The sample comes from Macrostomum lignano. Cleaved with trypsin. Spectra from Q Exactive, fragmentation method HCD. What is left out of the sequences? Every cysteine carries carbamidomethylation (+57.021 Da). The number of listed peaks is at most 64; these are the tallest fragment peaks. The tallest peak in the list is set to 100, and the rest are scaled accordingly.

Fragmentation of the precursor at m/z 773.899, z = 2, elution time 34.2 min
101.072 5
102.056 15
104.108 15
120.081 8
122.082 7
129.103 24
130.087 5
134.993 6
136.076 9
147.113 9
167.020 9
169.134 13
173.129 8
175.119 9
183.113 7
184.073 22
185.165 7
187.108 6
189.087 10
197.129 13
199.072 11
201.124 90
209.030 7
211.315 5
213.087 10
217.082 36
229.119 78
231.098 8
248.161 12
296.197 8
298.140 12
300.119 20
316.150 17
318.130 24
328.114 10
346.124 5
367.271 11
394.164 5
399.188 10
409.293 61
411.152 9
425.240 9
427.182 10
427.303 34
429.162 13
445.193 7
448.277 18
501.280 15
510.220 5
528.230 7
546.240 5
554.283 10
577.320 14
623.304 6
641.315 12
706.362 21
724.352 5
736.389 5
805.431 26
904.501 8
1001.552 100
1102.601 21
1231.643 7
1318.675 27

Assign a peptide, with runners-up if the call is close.
VESETPVVEESLTK
Probability: 99%

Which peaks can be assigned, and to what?
1001.552 y9+ | 201.124 a2+ | 229.119 b2+ | 217.082 internal-ES | 1318.675 y12+ | 805.431 y7+ | 129.103 y1-H2O+ | 318.130 internal-SET | 706.362 y6+ | 1102.601 y10+ | 300.119 internal-SET-H2O | 448.277 y4+ | 316.150 b3+ | 501.280 y9++ | 102.056 imm E | 577.320 y5+ | 197.129 internal-PV | 169.134 internal-PV-CO | 641.315 internal-PVVEES | 298.140 b3-H2O+ | 248.161 y2+ | 199.072 internal-ES-H2O | 427.182 b4-H2O+ | 189.087 internal-ES-CO | 554.283 internal-PVVEE | 328.114 internal-ESE-H2O | 213.087 internal-ET-H2O | 425.240 internal-PVVE | 147.113 y1+ | 296.197 internal-PVV | 904.501 y8+ | 231.098 internal-ET | 528.230 b5-H2O+ | 445.193 b4+ | 1231.643 y11+ | 346.124 internal-ESE | 130.087 y1-NH3+ | 546.240 b5+